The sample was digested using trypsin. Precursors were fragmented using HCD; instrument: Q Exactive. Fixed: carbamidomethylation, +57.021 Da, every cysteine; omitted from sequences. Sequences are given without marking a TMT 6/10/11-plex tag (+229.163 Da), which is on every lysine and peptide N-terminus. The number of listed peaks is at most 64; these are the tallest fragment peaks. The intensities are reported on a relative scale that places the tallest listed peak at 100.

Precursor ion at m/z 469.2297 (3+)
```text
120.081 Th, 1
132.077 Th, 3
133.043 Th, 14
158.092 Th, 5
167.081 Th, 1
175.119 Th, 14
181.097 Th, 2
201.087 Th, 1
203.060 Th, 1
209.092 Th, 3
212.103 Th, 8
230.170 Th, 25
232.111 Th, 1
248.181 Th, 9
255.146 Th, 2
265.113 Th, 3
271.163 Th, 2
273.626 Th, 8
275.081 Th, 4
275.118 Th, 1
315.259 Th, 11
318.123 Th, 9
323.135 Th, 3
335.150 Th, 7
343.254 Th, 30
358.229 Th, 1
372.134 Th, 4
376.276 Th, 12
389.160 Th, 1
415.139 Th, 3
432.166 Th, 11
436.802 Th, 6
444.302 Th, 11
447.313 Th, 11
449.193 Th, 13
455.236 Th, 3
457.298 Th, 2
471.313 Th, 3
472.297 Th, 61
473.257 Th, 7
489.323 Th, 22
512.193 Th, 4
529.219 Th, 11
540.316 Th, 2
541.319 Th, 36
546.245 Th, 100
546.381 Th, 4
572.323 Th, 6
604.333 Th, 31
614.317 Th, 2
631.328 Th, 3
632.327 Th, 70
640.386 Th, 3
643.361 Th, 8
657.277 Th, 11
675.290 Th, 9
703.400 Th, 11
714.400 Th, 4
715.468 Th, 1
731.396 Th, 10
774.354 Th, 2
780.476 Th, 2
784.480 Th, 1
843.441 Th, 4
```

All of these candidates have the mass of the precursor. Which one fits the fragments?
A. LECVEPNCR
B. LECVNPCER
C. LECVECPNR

Answer: A

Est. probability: 99%
Annotated peaks: 546.245 (y4) | 632.327 (b3) | 472.297 (b2) | 604.333 (a3) | 343.254 (b1) | 230.170 (cleaved tag) | 175.119 (y1) | 133.043 (immonium C(cam)) | 449.193 (y3) | 315.259 (a1) | 529.219 (y4-NH3) | 657.277 (y5-H2O) | 444.302 (a2) | 432.166 (y3-NH3) | 703.400 (a4) | 731.396 (b4) | 675.290 (y5) | 318.123 (y2-NH3) | 212.103 (int PN) | 273.626 (y4 2+) | 335.150 (y2) | 158.092 (y1-NH3) | 372.134 (int PNC) | 275.081 (int NC) | 265.113 (y4-NH3 2+) | 774.354 (y6) | 614.317 (b3-H2O)